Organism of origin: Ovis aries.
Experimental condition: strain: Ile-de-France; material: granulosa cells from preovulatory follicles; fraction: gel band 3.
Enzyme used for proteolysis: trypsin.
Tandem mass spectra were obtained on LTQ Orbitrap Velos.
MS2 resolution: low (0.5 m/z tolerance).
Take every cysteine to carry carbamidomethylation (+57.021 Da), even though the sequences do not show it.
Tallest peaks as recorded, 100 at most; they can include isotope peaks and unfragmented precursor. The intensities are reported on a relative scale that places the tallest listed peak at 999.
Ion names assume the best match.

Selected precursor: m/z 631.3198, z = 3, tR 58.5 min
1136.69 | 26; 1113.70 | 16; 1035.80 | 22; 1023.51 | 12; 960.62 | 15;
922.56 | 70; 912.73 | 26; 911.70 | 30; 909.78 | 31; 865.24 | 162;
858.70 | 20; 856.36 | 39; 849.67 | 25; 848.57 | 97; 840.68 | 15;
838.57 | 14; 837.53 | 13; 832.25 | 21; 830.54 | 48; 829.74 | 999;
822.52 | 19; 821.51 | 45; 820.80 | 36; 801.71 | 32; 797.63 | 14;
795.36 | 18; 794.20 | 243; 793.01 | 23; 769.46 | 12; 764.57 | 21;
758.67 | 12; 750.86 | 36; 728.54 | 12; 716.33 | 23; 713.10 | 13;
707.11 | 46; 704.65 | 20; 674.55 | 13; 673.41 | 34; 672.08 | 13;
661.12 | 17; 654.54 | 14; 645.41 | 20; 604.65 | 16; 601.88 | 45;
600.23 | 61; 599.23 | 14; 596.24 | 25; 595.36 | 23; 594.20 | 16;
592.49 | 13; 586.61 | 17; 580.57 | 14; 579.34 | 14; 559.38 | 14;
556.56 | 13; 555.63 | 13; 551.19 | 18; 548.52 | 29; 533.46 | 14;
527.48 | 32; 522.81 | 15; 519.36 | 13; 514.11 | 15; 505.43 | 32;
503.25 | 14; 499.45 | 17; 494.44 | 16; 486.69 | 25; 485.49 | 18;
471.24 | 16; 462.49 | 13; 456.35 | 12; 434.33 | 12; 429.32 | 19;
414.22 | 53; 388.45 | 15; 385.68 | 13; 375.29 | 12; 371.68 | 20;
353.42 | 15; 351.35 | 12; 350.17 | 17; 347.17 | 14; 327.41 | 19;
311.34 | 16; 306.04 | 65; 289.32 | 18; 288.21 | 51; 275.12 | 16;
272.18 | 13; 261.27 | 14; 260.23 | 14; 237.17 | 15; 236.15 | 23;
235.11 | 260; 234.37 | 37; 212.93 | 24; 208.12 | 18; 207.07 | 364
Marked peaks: 207.07: a2; 234.37: y2; 235.11: b2; 288.21: b3-18; 306.04: b3; 527.48: b10-18(2+); 548.52: y4; 707.11: y12(2+); 764.57: y6; 794.20: y14(2+); 821.51: y7; 822.52: y7 isotope; 829.74: y15(2+); 865.24: y16(2+); 922.56: y8; 1035.80: y9; 1136.69: y10
Likeliest peptide: YAASSYLTLTGSEWKSK
Assignment confidence: 0.99
Elemental formula: C86H130N20O28
Calculated mass: 1890.9363 Da
Intensity explained: 59%
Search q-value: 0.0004